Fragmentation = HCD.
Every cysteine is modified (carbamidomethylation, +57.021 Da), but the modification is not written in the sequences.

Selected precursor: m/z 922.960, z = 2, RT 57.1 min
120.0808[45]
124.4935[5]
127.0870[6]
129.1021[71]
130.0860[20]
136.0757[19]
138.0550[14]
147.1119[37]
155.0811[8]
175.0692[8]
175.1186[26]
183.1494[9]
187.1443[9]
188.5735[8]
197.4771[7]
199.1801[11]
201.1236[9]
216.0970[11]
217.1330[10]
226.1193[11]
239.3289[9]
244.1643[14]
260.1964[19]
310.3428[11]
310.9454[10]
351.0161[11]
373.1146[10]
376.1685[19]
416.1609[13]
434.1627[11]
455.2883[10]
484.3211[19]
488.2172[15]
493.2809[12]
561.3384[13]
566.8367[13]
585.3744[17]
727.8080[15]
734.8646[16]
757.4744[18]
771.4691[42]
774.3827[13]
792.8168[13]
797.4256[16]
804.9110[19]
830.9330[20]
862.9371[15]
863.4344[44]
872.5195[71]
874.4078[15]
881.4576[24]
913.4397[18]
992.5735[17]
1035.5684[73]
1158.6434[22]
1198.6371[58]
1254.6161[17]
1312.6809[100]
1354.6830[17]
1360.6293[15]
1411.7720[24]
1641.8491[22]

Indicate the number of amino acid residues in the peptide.
16 amino acid residues.

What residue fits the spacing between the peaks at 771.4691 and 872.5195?
Gap of 101.0504 observed, consistent with residue mass 101.0477 for threonine (T).

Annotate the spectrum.
175.12 (y1), 484.32 (y4), 585.37 (y5), 771.47 (y7), 872.52 (y8), 1035.57 (y9), 1198.64 (y10), 1312.68 (y11), 1411.77 (y12), 434.16 (b4), 1641.85 (y14-H2O), 416.16 (b4-H2O), 136.08 (imm Y)

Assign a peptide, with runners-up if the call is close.
* ANTM[Oxidation]VNYYTSVTPVLR [99%]

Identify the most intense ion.
Assignment for m/z 1312.6809: y11, i.e. the last 11 residues (NYYTSVTPVLR), charge 1+.

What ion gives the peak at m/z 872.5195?
m/z 872.5195 is identified as y8, representing the last 8 residues (TSVTPVLR), charge 1+.